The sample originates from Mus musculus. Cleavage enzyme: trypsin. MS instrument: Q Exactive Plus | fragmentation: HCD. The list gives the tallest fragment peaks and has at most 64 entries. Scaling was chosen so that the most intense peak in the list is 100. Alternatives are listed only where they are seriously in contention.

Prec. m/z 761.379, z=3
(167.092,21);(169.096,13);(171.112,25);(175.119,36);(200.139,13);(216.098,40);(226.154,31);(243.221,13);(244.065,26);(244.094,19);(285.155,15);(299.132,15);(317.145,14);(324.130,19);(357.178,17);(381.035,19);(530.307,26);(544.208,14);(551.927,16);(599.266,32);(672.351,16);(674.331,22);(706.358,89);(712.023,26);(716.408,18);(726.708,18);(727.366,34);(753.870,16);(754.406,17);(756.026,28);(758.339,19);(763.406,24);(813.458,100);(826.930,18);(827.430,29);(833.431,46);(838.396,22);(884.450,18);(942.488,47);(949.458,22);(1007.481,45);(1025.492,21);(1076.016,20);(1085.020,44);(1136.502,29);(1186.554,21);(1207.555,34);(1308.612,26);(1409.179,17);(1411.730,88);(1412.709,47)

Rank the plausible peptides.
IGNTEDGALPKEDEPSVGQVAR, probability 99%

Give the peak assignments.
ion	m/z
b(2)	171.112
y(1)	175.119
int. NT	216.098
int. PK	226.154
int. DGA	244.094
b(3)	285.155
int. DGAL	357.178
y(5)	530.307
int. PKEDE	599.266
y(13)^2	706.358
y(7)	716.408
y(14)-NH3^2	754.406
b(8)	758.339
y(8)	813.458
y(16)^2	826.930
y(16)^2 isotope	827.430
y(17)^2	884.450
y(9)	942.488
y(21)-H2O^2	1076.016
y(21)^2	1085.020
y(11)	1186.554
y(13)	1411.730

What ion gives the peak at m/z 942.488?
m/z 942.488, ion y(9), the last 9 residues (EPSVGQVAR), charge 1+.

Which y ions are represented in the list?
y1, y5, y7, y8, y9, y11, y13, y16, y17 and y21.